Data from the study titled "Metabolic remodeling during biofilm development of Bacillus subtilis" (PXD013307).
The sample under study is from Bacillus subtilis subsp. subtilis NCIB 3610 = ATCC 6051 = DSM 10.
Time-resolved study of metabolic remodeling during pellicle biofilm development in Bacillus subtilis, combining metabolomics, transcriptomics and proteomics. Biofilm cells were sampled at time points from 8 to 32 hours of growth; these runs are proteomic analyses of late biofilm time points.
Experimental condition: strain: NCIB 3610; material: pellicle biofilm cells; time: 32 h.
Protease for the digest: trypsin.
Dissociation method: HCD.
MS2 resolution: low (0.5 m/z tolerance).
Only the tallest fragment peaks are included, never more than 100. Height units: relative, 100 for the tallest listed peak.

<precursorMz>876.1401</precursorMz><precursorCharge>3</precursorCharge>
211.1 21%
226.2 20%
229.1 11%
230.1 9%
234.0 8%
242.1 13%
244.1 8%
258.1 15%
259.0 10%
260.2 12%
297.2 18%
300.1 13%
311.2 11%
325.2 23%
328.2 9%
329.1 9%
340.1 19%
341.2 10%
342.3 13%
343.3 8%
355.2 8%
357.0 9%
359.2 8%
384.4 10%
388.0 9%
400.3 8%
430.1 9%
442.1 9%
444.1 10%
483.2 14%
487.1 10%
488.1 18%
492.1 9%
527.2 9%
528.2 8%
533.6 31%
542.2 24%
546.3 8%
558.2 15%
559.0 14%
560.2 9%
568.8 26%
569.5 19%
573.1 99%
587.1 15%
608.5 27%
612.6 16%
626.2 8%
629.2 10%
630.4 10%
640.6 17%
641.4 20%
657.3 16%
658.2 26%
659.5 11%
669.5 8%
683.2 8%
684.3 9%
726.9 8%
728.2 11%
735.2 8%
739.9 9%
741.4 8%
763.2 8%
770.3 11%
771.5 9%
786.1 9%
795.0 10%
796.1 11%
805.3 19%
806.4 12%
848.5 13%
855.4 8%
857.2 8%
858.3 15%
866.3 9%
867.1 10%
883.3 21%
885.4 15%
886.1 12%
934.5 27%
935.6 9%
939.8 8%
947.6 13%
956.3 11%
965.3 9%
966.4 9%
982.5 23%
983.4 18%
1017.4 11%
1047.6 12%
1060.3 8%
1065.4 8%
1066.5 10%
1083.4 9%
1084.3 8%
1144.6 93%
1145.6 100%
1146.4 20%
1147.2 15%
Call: GPAVSDENLVTASGIAPLEFAVEVLK, probability 0.99
Calculated mass: 2625.3901 Da; Explained intensity: 31%; Bonds covered: 15 of 25; Protein's organism: Bacillus subtilis; Observed mass: 2625.398 Da; Residues the ladder does not order: G1-A3, S5-D6, E7-N8, A12-A16, A21-V22, L25-K26
Fragment annotation:
y10++: 573.1
y10: 1144.6
y8: 934.5
y6: 658.2
b4: 325.2
b10: 982.5
b9: 883.3
b3: 226.2
y7: 805.3
b10 13C: 983.4
y4: 488.1
y2: 260.2
y7 13C: 806.4
y9: 1047.6
b8: 770.3
b11: 1083.4
y8 13C: 935.6
b6: 527.2
y3: 359.2
b11-H2O: 1065.4